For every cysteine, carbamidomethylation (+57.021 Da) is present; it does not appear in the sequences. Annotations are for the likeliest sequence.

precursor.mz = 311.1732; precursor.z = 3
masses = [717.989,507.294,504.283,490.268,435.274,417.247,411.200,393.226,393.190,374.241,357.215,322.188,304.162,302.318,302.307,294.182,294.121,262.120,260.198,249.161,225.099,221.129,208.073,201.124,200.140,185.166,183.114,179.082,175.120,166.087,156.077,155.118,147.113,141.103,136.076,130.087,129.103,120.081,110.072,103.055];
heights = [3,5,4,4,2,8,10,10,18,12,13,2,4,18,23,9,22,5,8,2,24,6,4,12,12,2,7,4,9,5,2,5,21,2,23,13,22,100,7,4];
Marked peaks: imm(H) 110.072 | imm(F) 120.081 | y1-H2O 129.103 | y1-NH3 130.087 | y1 147.113 | b2 225.099 | y2 260.198 | int FN 262.120 | b3-H2O 294.121 | y3-NH3 357.215 | y3 374.241 | b4-H2O 393.190 | b4 411.200 | y4-NH3 504.283
Proposed peptide: SHSVFNIK (high)
Chemical formula: C42H66N12O12
Calculated monoisotopic mass: 930.4923 Da
Intensity explained: 60%
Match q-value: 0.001
Protein match: Kinesin-like protein (KIF23, A5D7N6)
Position in protein: 301-308
Observed mass: 930.498 Da

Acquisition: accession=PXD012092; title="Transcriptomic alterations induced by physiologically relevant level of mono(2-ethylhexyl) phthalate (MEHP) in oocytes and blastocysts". In terms of species, the sample is from Bos taurus. Experimental condition: material: in vitro matured oocytes (pool of 200). Digest: trypsin. The measurements were made on Q Exactive.